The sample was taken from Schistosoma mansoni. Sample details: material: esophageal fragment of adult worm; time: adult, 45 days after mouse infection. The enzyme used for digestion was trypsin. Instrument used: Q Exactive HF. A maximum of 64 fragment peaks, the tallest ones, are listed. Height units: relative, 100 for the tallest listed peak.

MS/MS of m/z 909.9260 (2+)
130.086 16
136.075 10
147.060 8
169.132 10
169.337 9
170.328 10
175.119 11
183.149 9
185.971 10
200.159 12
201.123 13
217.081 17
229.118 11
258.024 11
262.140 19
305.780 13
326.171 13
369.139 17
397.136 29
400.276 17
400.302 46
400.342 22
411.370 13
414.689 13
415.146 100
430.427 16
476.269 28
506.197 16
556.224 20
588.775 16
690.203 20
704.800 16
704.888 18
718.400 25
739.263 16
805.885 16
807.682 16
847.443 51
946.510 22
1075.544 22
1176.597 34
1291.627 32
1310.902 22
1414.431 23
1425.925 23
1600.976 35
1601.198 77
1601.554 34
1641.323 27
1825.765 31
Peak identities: 262.140: y2, 476.269: y4, 718.400: y6, 847.443: y7, 946.510: y8, 1075.544: y9, 1176.597: y10, 1291.627: y11, 415.146: b4, 130.086: y1-NH3, 397.136: b4-H2O
Call: (pyro)-QSTDLDTEVELETLDK (0.99)
Molecular formula: C76H123N17O34
Precursor error: -2.4 ppm
Share of listed intensity explained: 34%
Bond coverage: 9 of 15
Order not shown by the fragments: Q1-D4, L11-E12, T13-L14, D15-K16